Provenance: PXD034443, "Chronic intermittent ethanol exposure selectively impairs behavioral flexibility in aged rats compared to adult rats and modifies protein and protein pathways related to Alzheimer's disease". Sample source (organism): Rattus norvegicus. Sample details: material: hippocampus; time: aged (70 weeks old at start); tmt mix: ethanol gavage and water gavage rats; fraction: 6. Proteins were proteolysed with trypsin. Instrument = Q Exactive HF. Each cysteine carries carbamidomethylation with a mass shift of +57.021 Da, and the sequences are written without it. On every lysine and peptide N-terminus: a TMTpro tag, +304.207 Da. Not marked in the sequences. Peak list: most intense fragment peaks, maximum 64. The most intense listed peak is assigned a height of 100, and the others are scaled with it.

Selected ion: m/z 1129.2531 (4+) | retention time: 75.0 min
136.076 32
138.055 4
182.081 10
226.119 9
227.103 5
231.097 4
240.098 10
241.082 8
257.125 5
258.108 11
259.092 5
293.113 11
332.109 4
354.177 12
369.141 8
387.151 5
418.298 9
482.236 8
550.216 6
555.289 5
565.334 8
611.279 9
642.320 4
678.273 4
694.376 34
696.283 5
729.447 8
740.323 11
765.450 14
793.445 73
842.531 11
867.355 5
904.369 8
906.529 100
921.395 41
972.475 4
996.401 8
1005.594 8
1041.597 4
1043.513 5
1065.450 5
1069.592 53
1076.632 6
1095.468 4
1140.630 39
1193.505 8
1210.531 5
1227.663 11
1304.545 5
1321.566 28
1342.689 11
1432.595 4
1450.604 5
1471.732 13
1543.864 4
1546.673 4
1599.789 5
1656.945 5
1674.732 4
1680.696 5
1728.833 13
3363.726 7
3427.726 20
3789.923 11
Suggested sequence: LM(+15.99)EVLYASDEQEGQTEEPEVEEQTHDQQPQQQEEY - 0.90
Chemical formula: C183[13C]7H286N46[15N]2O77S; Monoisotopic mass: 4512.9836 Da; Explained intensity: 80%; Cleavages seen: 15 of 34; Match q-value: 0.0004; Order not shown by the fragments: G13-Q28, P29-Q30, Q31-E34
Explained peaks:
136.076 32 immonium Y
138.055 4 ?
182.081 10 y(1)
226.119 9 internal QP
227.103 5 internal EP
231.097 4 internal TE
240.098 10 internal EQ-H2O
241.082 8 internal EE-H2O
257.125 5 internal QQ
258.108 11 internal EQ
259.092 5 internal EE
293.113 11 y(2)-H2O
332.109 4 internal SDE
354.177 12 internal QQP
369.141 8 internal EQE-H2O
387.151 5 internal EQE
418.298 9 b(1)
482.236 8 internal QQPQ
550.216 6 y(4)-H2O
555.289 5 ?
565.334 8 b(2)
611.279 9 internal PQQQE
642.320 4 ?
678.273 4 y(5)-H2O
694.376 34 b(3)
696.283 5 y(5)
729.447 8 b(4)-CH4SO
740.323 11 internal PQQQEE
765.450 14 a(4)
793.445 73 b(4)
842.531 11 b(5)-CH4SO
867.355 5 ?
904.369 8 y(7)-NH3
906.529 100 b(5)
921.395 41 y(7)
972.475 4 ?
996.401 8 ?
1005.594 8 b(6)-CH4SO
1041.597 4 a(6)
1043.513 5 ?
1065.450 5 ?
1069.592 53 b(6)
1076.632 6 b(7)-CH4SO
1095.468 4 ?
1140.630 39 b(7)
1193.505 8 ?
1210.531 5 ?
1227.663 11 b(8)
1304.545 5 ?
1321.566 28 ?
1342.689 11 b(9)
1432.595 4 ?
1450.604 5 ?
1471.732 13 b(10)
1543.864 4 ?
1546.673 4 ?
1599.789 5 b(11)
1656.945 5 ?
1674.732 4 ?
1680.696 5 ?
1728.833 13 b(12)
3363.726 7 ?
3427.726 20 ?
3789.923 11 ?